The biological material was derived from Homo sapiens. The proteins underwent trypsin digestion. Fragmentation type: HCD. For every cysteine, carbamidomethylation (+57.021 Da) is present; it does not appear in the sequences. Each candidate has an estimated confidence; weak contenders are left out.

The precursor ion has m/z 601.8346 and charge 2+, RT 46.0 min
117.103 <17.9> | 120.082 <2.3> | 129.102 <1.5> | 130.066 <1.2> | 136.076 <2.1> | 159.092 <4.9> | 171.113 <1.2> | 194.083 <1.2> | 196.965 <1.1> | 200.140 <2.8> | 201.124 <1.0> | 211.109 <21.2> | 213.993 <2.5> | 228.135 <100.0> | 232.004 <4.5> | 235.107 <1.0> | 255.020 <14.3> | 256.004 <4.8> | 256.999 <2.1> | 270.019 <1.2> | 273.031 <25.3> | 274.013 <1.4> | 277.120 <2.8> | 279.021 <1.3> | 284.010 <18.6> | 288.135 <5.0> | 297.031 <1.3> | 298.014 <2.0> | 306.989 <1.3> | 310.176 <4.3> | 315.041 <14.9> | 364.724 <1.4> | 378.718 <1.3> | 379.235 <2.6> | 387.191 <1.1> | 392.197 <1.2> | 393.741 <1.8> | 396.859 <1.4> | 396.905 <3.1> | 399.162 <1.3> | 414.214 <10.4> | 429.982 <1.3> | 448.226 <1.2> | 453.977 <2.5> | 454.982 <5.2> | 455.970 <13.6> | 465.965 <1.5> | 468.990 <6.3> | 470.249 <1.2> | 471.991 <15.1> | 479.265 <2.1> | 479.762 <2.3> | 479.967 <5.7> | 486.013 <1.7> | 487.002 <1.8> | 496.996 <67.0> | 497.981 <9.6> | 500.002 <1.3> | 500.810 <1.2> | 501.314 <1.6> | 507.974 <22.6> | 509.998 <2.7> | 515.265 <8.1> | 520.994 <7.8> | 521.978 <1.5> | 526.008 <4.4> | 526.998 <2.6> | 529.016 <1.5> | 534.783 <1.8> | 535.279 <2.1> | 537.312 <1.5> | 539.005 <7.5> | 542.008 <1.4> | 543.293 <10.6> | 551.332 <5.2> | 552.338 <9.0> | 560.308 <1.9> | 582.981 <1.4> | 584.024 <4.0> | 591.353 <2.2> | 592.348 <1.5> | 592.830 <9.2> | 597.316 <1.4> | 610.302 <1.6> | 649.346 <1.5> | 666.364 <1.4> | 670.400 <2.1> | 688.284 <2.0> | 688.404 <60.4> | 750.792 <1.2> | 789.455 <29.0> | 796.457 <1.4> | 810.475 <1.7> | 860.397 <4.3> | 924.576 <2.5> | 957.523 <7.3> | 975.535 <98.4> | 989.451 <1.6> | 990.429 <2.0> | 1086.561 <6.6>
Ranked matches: {"VQWTPPAIYK": "99%"}
Theoretical neutral mass: 1201.6495 Da
Precursor mass error: +4.2 ppm
Intensity explained: 51%
Bonds covered: 5 of 9
Precursor neutral mass: 1201.655 Da
Order not fixed by the main ion series: V1-Q2, P6-I8, Y9-K10
Matched peaks: {"b2": 228.135, "y8": 975.535, "y6": 688.404, "y7": 789.455, "b2-NH3": 211.109, "y9-H2O++": 543.293, "b3": 414.214, "prec-H2O++": 592.830, "b4": 515.265, "y8-H2O": 957.523, "y9-NH3": 1086.561, "internal WT": 288.135, "imm. W": 159.092, "y2": 310.176, "a2": 200.140, "internal PPAI": 379.235, "y8-NH3++": 479.762, "y5": 591.353, "imm. Y": 136.076, "y8-H2O++": 479.265, "y1-H2O": 129.102}